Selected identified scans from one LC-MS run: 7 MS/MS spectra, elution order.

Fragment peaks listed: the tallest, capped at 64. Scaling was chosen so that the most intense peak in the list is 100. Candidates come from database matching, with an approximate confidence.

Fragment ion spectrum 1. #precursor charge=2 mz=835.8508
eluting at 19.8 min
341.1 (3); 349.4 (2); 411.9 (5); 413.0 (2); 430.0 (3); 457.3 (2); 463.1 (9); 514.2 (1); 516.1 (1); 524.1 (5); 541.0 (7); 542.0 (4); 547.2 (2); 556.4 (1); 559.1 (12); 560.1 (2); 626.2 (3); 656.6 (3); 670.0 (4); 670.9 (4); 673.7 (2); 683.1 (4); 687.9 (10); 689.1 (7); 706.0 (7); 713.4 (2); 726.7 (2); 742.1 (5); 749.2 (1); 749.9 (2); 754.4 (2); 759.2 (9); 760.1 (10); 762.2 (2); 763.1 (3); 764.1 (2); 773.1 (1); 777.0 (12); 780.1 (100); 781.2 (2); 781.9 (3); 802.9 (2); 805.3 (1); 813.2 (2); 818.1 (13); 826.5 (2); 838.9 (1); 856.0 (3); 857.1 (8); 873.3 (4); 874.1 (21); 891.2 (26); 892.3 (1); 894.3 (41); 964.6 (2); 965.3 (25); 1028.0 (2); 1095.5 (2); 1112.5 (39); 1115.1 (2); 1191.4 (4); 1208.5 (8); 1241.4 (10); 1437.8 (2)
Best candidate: EDNAEFANPGYNDSK, very strong
Mods: none
Formula: C70H99N19O29
Calculated mass: 1669.6856 Da
Measured neutral mass: 1669.687 Da
What each peak is: 780.1 is y7, 894.3 is y8, 1112.5 is y10, 891.2 is b8, 965.3 is y9, 874.1 is b8-NH3, 559.1 is b5, 777.0 is b7, 760.1 is b7-NH3, 1241.4 is y11, 463.1 is y4, 759.2 is b7-H2O, 1208.5 is b11, 541.0 is b5-H2O, 706.0 is b6, 689.1 is b6-NH3, 411.9 is b4-H2O, 683.1 is y6, 873.3 is b8-H2O, 1191.4 is b11-NH3, 626.2 is y5, 341.1 is b3-H2O, 430.0 is b4, 656.6 is y12^2, 781.2 is y7+i, 560.1 is b5+i, 892.3 is b8+i

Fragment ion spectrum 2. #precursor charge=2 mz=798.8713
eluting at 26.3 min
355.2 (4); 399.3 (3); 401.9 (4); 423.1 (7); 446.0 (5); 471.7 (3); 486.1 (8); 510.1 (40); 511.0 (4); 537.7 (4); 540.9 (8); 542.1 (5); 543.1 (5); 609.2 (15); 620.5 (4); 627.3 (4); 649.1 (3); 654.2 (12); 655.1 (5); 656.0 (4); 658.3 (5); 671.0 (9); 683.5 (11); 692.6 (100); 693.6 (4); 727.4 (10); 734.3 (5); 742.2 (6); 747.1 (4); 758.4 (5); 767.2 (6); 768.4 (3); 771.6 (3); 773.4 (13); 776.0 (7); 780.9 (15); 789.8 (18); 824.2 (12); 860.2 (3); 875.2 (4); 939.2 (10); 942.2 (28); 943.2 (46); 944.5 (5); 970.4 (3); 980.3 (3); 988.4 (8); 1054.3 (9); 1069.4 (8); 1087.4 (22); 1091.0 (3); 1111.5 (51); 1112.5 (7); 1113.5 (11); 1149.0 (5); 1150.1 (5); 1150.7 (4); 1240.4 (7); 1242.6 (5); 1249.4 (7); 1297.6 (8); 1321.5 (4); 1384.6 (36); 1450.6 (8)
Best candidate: IVSGEGDDSQVSFEK, very strong
Mods: none
Formula: C67H105N17O28
Calculated mass: 1595.7315 Da
Measured neutral mass: 1595.728 Da
What each peak is: 692.6 is y13^2, 1111.5 is y10, 510.1 is y4, 1384.6 is y13, 1087.4 is b11, 789.8 is precursor-H2O^2, 609.2 is y5, 773.4 is b8, 824.2 is y7, 939.2 is y8, 1054.3 is y9, 1069.4 is b11-H2O, 486.1 is b5, 1297.6 is y12, 988.4 is b10, 1450.6 is b14, 1240.4 is y11, 1112.5 is y10+i, 423.1 is y3, 658.3 is b7, 1321.5 is b13, 511.0 is y4+i, 970.4 is b10-H2O, 860.2 is b9

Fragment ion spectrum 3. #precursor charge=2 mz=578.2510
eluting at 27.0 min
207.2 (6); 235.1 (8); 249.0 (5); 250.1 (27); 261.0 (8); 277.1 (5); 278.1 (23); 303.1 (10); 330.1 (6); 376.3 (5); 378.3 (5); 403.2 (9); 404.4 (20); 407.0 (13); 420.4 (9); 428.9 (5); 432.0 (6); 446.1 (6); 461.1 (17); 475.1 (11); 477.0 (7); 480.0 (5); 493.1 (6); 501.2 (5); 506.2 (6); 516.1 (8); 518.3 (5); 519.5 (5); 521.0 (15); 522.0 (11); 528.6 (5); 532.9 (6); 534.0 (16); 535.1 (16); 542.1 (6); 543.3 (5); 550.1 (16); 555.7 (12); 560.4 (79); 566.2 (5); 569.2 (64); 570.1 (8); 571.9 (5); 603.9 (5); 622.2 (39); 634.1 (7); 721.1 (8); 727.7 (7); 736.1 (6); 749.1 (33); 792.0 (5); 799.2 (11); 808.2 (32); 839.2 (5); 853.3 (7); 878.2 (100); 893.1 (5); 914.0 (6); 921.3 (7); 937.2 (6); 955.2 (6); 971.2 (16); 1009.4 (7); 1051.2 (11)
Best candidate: NYEDVDSWK, very strong
Mods: none
Formula: C51H70N12O19
Calculated mass: 1154.4880 Da
Measured neutral mass: 1154.487 Da
What each peak is: 878.2 is y7, 569.2 is precursor-H2O^2, 749.1 is y6, 250.1 is a2, 278.1 is b2, 535.1 is y4, 521.0 is y8^2, 407.0 is b3, 261.0 is b2-NH3, 1009.4 is b8, 634.1 is y5, 736.1 is b6

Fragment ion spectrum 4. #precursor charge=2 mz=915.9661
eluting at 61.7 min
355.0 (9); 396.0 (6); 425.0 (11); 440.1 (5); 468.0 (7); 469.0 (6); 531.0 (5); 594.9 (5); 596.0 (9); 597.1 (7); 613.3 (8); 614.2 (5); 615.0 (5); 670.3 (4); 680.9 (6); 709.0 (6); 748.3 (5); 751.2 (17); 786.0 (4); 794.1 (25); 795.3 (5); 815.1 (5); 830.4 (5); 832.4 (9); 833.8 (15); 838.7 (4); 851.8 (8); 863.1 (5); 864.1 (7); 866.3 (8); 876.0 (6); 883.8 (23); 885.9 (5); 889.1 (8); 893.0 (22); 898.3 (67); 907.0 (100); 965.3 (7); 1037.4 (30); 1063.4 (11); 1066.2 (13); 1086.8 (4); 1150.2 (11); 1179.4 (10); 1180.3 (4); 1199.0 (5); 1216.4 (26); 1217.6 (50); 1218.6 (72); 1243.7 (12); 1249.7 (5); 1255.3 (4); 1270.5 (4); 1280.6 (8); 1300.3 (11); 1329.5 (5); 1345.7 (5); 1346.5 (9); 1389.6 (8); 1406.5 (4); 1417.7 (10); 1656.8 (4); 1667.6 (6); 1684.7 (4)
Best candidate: QLGDHTLTVDNLVYDK, very strong
Mods: none
Formula: C80H127N21O28
Calculated mass: 1829.9159 Da
Measured neutral mass: 1829.918 Da
What each peak is: 907.0 is precursor-H2O^2, 751.2 is y6, 1066.2 is y9, 425.0 is y3, 1063.4 is b10-NH3, 1417.7 is y12, 1179.4 is y10, 1389.6 is b13-NH3, 866.3 is y7 or b8, 1280.6 is y11, 851.8 is y15^2, 396.0 is b4-H2O, 1667.6 is b15-NH3, 748.3 is b7-NH3, 1406.5 is b13, 1180.3 is y10+i

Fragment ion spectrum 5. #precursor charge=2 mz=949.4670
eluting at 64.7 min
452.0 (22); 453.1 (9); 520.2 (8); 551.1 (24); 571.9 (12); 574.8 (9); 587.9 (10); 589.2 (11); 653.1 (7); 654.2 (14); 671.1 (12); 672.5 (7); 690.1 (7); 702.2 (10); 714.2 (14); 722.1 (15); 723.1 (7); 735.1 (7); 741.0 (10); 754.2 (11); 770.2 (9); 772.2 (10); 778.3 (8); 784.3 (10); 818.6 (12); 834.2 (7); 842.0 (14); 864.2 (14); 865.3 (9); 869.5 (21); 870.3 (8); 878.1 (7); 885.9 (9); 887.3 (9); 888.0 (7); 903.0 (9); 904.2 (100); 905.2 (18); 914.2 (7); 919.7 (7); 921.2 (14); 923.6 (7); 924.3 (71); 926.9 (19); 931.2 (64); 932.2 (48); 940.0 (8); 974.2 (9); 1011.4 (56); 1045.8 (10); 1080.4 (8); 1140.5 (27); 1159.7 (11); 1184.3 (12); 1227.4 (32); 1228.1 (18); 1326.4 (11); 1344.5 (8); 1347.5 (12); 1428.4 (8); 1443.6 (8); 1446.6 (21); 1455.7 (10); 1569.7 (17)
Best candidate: NTINEVSESPLYVNYR, very strong
Mods: none
Formula: C83H128N22O29
Calculated mass: 1896.9218 Da
Measured neutral mass: 1896.919 Da
What each peak is: 924.3 is y7, 1011.4 is y8, 1227.4 is y10, 1140.5 is y9, 551.1 is y4, 452.0 is y3, 1446.6 is b13, 1569.7 is y13, 842.0 is y14^2, 654.2 is b6-NH3, 714.2 is y5, 571.9 is b5, 1347.5 is b12, 671.1 is b6, 1184.3 is b11, 1326.4 is y11, 741.0 is b7-NH3, 1455.7 is y12, 974.2 is b9, 453.1 is y3+i, 887.3 is b8, 1428.4 is b13-H2O, 653.1 is b6-H2O

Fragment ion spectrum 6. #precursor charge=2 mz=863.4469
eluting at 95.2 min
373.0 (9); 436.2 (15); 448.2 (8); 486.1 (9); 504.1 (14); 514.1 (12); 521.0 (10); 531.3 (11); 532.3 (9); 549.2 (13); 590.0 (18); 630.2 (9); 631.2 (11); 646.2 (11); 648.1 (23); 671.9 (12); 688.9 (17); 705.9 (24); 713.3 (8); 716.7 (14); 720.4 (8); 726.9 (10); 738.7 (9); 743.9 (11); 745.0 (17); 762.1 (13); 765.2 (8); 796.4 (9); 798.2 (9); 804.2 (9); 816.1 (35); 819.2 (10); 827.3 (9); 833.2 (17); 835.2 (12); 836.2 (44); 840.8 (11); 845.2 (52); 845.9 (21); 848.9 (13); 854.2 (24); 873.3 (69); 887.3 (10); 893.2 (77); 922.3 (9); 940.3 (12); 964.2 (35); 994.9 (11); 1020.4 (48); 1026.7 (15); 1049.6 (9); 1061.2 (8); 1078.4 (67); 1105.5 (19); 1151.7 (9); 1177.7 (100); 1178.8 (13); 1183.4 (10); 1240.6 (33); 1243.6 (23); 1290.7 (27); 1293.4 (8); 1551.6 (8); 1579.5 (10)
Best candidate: GTNYIVNAPEMYLIK, very strong
Mods: none
Formula: C79H124N18O23S
Calculated mass: 1724.8807 Da
Measured neutral mass: 1724.879 Da
What each peak is: 1177.7 is y10, 893.2 is y7, 1078.4 is y9, 964.2 is y8, 1290.7 is y11, 854.2 is precursor-H2O^2, 648.1 is b6, 833.2 is b8, 436.2 is b4, 1178.8 is y10+i, 762.1 is b7, 549.2 is b5, 631.2 is b6-NH3, 1579.5 is b14, 630.2 is b6-H2O, 796.4 is y6, 373.0 is y3

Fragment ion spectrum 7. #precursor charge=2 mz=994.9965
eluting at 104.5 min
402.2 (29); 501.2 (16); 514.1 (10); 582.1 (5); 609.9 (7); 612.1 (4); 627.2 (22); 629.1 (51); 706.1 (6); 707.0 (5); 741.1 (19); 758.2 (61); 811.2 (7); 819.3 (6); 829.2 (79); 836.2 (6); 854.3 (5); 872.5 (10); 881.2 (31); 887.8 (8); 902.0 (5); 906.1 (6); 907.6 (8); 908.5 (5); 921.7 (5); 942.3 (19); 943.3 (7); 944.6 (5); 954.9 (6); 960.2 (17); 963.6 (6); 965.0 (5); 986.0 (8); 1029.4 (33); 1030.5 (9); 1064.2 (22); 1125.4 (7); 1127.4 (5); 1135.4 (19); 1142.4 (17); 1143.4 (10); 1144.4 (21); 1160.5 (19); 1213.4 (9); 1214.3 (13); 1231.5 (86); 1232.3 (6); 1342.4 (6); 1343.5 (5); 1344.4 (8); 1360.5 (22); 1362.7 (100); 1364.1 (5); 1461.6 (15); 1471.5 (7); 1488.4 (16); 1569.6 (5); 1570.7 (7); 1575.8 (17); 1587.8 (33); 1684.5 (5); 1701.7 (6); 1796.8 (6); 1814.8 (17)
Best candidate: INWNVMSDSLAEQVNIR, very strong
Mods: none
Formula: C85H137N25O28S
Calculated mass: 1987.9786 Da
Measured neutral mass: 1987.978 Da
What each peak is: 1362.7 is y12, 1231.5 is y11, 829.2 is y7, 758.2 is b6 or y6, 629.1 is y5, 1029.4 is y9, 1587.8 is b14, 881.2 is y15^2, 402.2 is y3, 1360.5 is b12, 627.2 is b5, 1144.4 is y10, 741.1 is b6-NH3, 1160.5 is b10, 942.3 is y8, 1142.4 is b10-H2O, 1814.8 is b16, 1575.8 is y14, 960.2 is b8, 501.2 is y4, 1488.4 is b13, 1461.6 is y13, 1214.3 is b11-NH3 or y11-NH3, 872.5 is y15-H2O^2, 1213.4 is b11-H2O or y11-H2O, 1030.5 is y9+i, 986.0 is precursor-H2O^2, 1344.4 is y12-H2O, 811.2 is y7-H2O, 1471.5 is b13-NH3, 1570.7 is b14-NH3, 1701.7 is b15, 1342.4 is b12-H2O, 1796.8 is b16-H2O, 1127.4 is y10-NH3, 1569.6 is b14-H2O, 1684.5 is b15-NH3, 612.1 is y5-NH3

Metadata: Digested with trypsin. MS2 spectra: CID, acquired on Orbitrap Fusion Lumos. Fragment tolerance: 0.5 m/z.